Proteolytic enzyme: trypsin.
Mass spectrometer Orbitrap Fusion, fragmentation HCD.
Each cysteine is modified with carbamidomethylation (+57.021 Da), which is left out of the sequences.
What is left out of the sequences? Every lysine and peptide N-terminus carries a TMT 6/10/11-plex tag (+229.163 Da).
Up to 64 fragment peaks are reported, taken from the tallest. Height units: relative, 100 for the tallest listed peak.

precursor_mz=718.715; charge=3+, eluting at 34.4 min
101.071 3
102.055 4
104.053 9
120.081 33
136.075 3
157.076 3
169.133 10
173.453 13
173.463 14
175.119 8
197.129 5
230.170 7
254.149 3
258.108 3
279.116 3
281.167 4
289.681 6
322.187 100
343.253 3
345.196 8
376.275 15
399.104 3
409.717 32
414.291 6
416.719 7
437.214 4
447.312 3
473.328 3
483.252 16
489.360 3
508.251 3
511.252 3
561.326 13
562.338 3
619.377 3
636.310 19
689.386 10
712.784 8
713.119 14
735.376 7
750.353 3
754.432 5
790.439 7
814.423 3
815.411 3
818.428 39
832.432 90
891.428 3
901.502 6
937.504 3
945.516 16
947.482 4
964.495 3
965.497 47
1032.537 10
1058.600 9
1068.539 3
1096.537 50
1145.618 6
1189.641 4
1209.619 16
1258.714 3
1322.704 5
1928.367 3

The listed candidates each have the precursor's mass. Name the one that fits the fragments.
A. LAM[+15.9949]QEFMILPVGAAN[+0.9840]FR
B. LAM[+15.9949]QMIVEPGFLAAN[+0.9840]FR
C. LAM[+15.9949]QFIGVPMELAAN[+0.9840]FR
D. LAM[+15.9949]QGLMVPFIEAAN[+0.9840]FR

Choice A, LAM[+15.9949]QEFMILPVGAAN[+0.9840]FR. b and y ion matches: 20 for A, 8 for B, 8 for C and 8 for D.

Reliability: 0.99
Fragment matches: 101.071 is immonium Q; 102.055 is immonium E; 104.053 is immonium M; 120.081 is immonium F; 169.133 is PV-28 internal; 175.119 is y1; 197.129 is PV internal; 230.170 is whole tag; 254.149 is PVG internal; 258.108 is QE internal; 279.116 is FM internal; 322.187 is y2; 343.253 is b1; 414.291 is b2; 416.719 is y8^2; 437.214 is y3; 508.251 is y4; 511.252 is PVGAAN[+0.9840] internal; 561.326 is b3; 636.310 is y6; 689.386 is b4; 735.376 is y7; 754.432 is b5-64; 815.411 is y8-17; 818.428 is b5; 832.432 is y8; 901.502 is b6-64; 937.504 is a6; 945.516 is y9; 947.482 is b6-18; 965.497 is b6; 1032.537 is b7-64; 1058.600 is y10; 1068.539 is a7; 1096.537 is b7; 1145.618 is b8-64; 1189.641 is y11; 1209.619 is b8; 1258.714 is b9-64; 1322.704 is b9